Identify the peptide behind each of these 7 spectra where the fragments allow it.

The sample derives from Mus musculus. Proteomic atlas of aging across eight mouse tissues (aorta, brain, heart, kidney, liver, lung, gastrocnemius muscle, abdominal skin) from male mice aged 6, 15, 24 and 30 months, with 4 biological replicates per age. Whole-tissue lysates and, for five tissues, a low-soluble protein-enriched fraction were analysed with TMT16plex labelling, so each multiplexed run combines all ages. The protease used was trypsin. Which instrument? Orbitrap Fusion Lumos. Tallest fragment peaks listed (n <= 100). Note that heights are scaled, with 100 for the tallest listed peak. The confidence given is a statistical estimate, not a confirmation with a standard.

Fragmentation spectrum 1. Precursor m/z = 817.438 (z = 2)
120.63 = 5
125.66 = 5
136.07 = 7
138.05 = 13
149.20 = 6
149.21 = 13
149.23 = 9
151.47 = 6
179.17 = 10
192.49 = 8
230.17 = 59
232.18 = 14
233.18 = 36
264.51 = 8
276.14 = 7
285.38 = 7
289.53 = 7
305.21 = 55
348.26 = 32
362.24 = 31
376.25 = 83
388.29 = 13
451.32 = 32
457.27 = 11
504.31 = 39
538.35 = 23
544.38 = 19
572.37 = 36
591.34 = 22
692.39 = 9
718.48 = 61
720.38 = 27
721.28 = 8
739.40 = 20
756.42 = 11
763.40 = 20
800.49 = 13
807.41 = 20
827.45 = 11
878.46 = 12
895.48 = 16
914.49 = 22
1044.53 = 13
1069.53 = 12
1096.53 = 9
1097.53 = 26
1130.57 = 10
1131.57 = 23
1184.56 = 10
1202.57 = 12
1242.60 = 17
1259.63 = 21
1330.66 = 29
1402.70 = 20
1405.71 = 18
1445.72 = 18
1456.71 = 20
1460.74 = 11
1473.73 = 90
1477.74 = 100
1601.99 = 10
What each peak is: 451.32: y1 +K(tmtpro); 538.35: y2 +S; 756.42: y3 +W(diox); 827.45: y4 +A; 914.49: y5 +S; 1130.57: y7 +SE; 376.25: b1 +(tmtpro)-A; 504.31: b2 +Q; 591.34: b3 +S; 720.38: b4 +E; 807.41: b5 +S; 878.46: b6 +A; 1096.53: b7 +W(diox); 739.40: y3-NH3; 348.26: a1; 692.39: a4; 305.21: tag ion
Best match: (tmtpro)-AQSESAW(diox)SK(tmtpro) (highly likely)
Chemical formula: C58[13C]14H114N14[15N]4O24; Theoretical neutral mass: 1632.8604 Da; Cleavages seen: 8 of 8

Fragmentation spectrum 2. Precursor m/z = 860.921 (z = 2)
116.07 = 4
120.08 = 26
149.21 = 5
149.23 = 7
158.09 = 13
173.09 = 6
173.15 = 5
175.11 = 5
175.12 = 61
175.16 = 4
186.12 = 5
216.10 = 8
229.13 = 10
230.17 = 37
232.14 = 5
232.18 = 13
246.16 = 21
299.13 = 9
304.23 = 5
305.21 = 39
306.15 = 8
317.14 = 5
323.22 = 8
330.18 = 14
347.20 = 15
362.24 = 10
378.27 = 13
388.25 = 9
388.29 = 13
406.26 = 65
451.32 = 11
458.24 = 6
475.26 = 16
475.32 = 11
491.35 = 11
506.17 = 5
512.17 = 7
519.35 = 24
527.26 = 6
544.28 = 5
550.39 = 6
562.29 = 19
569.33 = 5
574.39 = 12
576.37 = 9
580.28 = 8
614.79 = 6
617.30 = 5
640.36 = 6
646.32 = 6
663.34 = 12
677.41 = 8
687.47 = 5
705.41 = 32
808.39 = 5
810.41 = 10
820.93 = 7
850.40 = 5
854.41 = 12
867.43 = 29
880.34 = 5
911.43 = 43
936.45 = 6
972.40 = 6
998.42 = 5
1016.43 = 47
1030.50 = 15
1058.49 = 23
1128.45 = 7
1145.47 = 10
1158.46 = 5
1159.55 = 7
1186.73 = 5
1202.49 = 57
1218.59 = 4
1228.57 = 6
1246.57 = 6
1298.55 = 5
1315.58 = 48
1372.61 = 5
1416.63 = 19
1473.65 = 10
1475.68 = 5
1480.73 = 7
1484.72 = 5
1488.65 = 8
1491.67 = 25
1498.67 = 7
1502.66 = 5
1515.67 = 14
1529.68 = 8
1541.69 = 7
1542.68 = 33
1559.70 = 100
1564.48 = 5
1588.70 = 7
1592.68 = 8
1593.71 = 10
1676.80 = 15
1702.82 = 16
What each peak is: 175.12: y1 +R; 246.16: y2 +A; 347.20: y3 +T; 475.26: y4 +Q; 562.29: y5 +S; 663.34: y6 +T; 810.41: y7 +F; 867.43: y8 +G; 1016.43: y9 +C[+45.9877]; 1145.47: y10 +E; 1202.49: y11 +G; 1315.58: y12 +L; 406.26: b1 +[+304.2071]-T; 519.35: b2 +L; 576.37: b3 +G; 705.41: b4 +E; 854.41: b5 +C[+45.9877]; 911.43: b6 +G; 1058.49: b7 +F; 1159.55: b8 +T; 1246.57: b9 +S; 1475.68: b11 +QT; 158.09: y1-NH3; 229.13: y2-NH3; 330.18: y3-NH3; 458.24: y4-NH3; 544.28: y5-H2O; 646.32: y6-NH3; 850.40: y8-NH3; 998.42: y9-H2O; 1128.45: y10-NH3; 1298.55: y12-NH3; 1228.57: b9-H2O; 1529.68: b12-NH3; 378.27: a1; 491.35: a2; 677.41: a4; 1030.50: a7; 173.09: internal TA; 216.10: internal SQ; 299.13: internal TSQ-H2O; 306.15: internal GFT; 317.14: internal TSQ; 120.08: Imm-F; 305.21: tag ion
Best match: [+304.2071]-TLGEC[+45.9877]GFTSQTAR (highly likely)
Protein: Elongin-B (Elob, P62869)

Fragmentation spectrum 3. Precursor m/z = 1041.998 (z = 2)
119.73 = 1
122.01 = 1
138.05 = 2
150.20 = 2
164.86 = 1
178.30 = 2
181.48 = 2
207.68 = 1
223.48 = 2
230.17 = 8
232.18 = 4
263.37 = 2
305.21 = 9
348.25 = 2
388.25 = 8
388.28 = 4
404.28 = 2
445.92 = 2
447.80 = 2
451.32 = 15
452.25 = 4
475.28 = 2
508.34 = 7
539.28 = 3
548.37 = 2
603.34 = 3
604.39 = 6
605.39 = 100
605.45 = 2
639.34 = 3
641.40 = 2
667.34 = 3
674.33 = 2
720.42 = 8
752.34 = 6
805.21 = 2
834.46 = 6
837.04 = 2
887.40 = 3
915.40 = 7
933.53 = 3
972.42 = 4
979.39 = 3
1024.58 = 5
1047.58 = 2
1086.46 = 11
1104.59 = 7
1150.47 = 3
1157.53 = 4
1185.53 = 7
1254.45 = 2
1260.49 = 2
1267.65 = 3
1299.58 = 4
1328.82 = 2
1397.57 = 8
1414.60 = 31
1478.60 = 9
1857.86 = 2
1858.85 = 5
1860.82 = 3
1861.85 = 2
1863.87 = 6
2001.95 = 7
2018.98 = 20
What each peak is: 451.32: y1 +K[+304.2071]; 508.34: y2 +G; 605.39: y3 +P; 720.42: y4 +D; 834.46: y5 +N; 933.53: y6 +V; 1047.58: y7 +N; 1104.59: y8 +G; 1267.65: y9 +Y; 452.25: b1 +[+304.2071]-M[+15.9949]; 539.28: b2 +S; 667.34: b3 +Q; 979.39: b5 +C[+45.9877]Y; 1150.47: b7 +GN; 1478.60: b10 +VND; 475.28: b2-CH4SO; 603.34: b3-CH4SO; 752.34: b4-CH4SO; 915.40: b5-CH4SO; 972.42: b6-CH4SO; 1086.46: b7-CH4SO; 1185.53: b8-CH4SO; 1299.58: b9-CH4SO; 1414.60: b10-CH4SO; 639.34: a3; 305.21: tag ion
Best match: [+304.2071]-M[+15.9949]SQC[+45.9877]YGNVNDPGK[+304.2071] (highly likely)
Protein: 2-oxoisovalerate dehydrogenase subunit alpha, mitochondrial (Bckdha, P50136)

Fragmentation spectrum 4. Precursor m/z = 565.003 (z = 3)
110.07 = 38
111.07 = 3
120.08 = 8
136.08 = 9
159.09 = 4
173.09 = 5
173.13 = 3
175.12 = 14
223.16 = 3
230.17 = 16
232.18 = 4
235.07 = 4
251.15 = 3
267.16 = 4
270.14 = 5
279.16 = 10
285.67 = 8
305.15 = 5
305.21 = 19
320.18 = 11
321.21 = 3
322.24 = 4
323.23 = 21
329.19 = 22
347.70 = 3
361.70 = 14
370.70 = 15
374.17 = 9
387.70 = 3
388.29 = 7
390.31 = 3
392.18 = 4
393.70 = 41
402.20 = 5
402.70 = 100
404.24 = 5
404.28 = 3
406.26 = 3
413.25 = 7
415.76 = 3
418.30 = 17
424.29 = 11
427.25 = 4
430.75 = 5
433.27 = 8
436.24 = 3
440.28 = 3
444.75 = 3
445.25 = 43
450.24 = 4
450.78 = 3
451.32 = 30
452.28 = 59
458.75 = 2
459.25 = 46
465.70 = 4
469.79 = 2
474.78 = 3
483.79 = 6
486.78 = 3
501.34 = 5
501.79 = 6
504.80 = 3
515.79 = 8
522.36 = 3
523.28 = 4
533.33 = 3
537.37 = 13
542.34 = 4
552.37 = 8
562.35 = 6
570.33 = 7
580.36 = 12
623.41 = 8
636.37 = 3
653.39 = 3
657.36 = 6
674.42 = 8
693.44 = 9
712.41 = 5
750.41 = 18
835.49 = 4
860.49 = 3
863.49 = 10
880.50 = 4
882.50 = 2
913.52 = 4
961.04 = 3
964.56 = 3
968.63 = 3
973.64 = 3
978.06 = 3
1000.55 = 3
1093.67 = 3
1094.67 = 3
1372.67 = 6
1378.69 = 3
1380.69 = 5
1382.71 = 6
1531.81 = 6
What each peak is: 451.32: y1 +K(tmtpro); 580.36: y2 +E; 693.44: y3 +L; 415.76: y4²⁺ +H; 523.28: b1 +(tmtpro)-W(diox); 636.37: b2 +I; 750.41: b3 +N; 863.49: b4 +L; 1000.55: b5 +H; 562.35: y2-H2O; 110.07: Imm-H; 159.09: Imm-W; 305.21: tag ion
Best match: (tmtpro)-W(diox)INLHLEK(tmtpro) (about even)

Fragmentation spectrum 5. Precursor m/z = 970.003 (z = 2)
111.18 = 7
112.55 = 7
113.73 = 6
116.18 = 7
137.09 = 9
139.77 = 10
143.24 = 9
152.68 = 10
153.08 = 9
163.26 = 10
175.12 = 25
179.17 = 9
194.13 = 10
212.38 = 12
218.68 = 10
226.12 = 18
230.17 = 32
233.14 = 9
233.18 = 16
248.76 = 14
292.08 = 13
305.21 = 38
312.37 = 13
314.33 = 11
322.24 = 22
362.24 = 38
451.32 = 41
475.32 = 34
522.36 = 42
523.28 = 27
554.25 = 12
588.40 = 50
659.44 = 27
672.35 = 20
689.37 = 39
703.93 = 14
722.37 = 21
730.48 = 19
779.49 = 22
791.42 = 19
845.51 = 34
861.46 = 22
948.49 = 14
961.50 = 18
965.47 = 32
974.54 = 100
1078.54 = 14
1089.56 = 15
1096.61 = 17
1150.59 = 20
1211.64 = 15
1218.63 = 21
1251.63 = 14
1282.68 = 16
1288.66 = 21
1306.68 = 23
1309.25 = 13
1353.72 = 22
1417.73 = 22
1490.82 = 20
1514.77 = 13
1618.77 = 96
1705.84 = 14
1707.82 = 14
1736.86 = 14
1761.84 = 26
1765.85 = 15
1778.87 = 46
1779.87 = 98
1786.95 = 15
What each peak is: 175.12: y1 +R; 689.37: y6; 861.46: y8 +AT; 974.54: y9 +L; 1089.56: y10 +D; 1288.66: y12 +AQ; 523.28: b1 +(tmtpro)-W(diox); 722.37: b3 +QA; 965.47: b5 +QD; 1078.54: b6 +L; 672.35: y6-NH3; 961.50: prec-NH3²⁺; 305.21: tag ion
Best match: (tmtpro)-W(diox)QAQDLATPQAFAR (highly likely)
Chemical formula: C80[13C]7H132N22[15N]2O26; Theoretical neutral mass: 1937.9920 Da; Cleavages seen: 8 of 13; Protein: NAD-dependent protein deacylase sirtuin-5, mitochondrial (Sirt5, Q8K2C6)

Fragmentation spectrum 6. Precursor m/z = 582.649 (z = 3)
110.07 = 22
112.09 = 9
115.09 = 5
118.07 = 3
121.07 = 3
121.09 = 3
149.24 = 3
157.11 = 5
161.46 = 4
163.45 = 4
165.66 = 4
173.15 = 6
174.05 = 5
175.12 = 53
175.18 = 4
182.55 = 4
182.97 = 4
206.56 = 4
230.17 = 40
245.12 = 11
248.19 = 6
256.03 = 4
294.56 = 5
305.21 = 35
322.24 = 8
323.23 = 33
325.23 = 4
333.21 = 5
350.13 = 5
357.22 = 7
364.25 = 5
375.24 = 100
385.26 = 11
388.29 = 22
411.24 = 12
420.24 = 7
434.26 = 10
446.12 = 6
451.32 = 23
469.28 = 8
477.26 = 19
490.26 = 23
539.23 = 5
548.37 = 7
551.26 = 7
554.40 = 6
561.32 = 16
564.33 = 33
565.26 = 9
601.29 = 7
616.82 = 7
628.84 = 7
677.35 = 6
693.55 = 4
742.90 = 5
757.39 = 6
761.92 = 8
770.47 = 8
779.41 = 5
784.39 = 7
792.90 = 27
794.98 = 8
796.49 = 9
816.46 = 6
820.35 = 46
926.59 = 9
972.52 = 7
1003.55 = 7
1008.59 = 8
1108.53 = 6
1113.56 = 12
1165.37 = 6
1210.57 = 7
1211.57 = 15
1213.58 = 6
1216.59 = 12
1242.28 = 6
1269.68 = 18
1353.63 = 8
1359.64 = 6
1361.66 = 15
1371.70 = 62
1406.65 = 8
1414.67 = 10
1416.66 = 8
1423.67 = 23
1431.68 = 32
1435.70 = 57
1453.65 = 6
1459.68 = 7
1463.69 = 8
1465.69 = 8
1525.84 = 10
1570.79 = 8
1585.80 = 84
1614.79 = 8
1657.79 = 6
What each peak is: 175.12: y1 +R; 375.24: y3 +LS; 490.26: y4 +D; 1269.68: y7 +K(tmtpro)W(diox)E; 477.26: b2 +(tmtpro)-GD; 628.84: b5²⁺ +K(tmtpro)W(diox)E; 1371.70: b6 +D; 742.90: b7²⁺ +L; 157.11: y1-H2O; 245.12: y2-NH3; 357.22: y3-H2O; 601.29: y5-H2O; 820.35: y6-NH3; 677.35: b6-H2O²⁺; 112.09: Imm-R-NH3; 305.21: tag ion
Best match: (tmtpro)-GDK(tmtpro)W(diox)EDLSR (highly likely)
Chemical formula: C63[13C]14H122N16[15N]4O25; Theoretical neutral mass: 1744.9241 Da; Cleavages seen: 5 of 8; Protein: Translation initiation factor eIF2B subunit gamma (Eif2b3, B1AUN2)

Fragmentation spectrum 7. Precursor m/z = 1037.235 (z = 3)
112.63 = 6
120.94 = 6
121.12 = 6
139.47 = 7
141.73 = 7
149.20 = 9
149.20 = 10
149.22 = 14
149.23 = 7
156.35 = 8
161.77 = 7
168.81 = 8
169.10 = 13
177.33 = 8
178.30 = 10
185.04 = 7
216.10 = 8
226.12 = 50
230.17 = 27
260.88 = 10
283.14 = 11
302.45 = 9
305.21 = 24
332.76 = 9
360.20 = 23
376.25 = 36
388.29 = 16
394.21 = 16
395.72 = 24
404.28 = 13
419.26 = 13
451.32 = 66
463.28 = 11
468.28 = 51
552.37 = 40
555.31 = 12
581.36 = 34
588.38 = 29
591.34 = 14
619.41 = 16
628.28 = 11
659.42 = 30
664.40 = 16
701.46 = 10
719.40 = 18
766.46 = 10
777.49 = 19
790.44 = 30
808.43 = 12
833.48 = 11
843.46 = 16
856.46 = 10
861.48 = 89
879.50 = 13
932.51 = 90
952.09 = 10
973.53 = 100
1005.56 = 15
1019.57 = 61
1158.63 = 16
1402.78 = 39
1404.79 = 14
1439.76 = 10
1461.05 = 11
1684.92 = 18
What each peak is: 451.32: y1 +K(tmtpro); 588.38: y2 +H; 659.42: y3 +A; 1402.78: y10; 1684.92: y13 +PGQ; 376.25: b1 +(tmtpro)-A; 463.28: b2 +S; 591.34: b3 +Q; 719.40: b4 +Q; 790.44: b5 +A; 861.48: b6 +A; 932.51: b7 +A; 843.46: b6-H2O; 833.48: a6; 283.14: internal PGQ; 394.21: internal APQP; 305.21: tag ion
Best match: (tmtpro)-ASQQAAAPQPAVPGQPQQGSFVAHK(tmtpro) picked at isotope +1 (almost certain)
Chemical formula: C125[13C]14H220N36[15N]4O40; Theoretical neutral mass: 3107.6762 Da; Cleavages seen: 12 of 24; Protein: Zinc finger CCCH domain-containing protein 18 (Zc3h18, Q0P678)